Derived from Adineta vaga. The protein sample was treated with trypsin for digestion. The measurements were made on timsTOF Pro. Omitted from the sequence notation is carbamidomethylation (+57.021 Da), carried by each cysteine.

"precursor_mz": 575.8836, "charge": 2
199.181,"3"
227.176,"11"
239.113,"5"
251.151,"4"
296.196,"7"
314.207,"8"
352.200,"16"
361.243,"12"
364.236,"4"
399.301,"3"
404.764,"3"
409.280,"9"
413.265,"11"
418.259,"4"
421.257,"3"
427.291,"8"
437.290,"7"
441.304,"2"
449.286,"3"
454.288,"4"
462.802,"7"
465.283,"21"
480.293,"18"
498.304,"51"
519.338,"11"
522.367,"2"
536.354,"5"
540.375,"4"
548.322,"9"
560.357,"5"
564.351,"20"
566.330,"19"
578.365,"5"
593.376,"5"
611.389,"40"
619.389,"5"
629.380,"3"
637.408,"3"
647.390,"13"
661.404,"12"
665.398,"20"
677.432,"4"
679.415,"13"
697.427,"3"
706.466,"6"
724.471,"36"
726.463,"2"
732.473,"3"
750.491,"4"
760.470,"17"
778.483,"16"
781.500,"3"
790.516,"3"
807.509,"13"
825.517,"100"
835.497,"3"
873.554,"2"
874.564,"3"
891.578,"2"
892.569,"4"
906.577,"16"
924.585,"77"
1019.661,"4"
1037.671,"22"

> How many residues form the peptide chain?
The peptide is 10 residues long.

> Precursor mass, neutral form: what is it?
Neutral mass: 1149.753 Da; formula: (m/z − 1.00728) × 2.

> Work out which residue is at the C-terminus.
K = lysine.

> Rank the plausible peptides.
ILVTLIHTLK (prob. 99%)

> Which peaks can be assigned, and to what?
199.181 -> a2 | 227.176 -> b2 | 239.113 -> internal-HT | 251.151 -> internal-IH | 296.196 -> internal-LVT-H2O | 314.207 -> internal-LVT | 352.200 -> internal-IHT | 361.243 -> y3 | 364.236 -> internal-LIH | 409.280 -> b4-H2O | 413.265 -> y7++ | 427.291 -> b4 | 454.288 -> y8-NH3++ | 462.802 -> y8++ | 465.283 -> internal-TLIH | 480.293 -> y4-H2O | 498.304 -> y4 | 519.338 -> y9++ | 522.367 -> b5-H2O | 540.375 -> b5 | 593.376 -> y5-H2O | 611.389 -> y5 | 706.466 -> y6-H2O | 724.471 -> y6 | 790.516 -> b7 | 807.509 -> y7-H2O | 825.517 -> y7 | 873.554 -> b8-H2O | 874.564 -> b8-H2O isotope | 891.578 -> b8 | 906.577 -> y8-H2O | 924.585 -> y8 | 1019.661 -> y9-H2O | 1037.671 -> y9

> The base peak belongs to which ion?
m/z 825.517 represents y7, namely the last 7 residues (TLIHTLK), charge 1+.

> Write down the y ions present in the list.
y3, y4, y5, y6, y7, y8 and y9.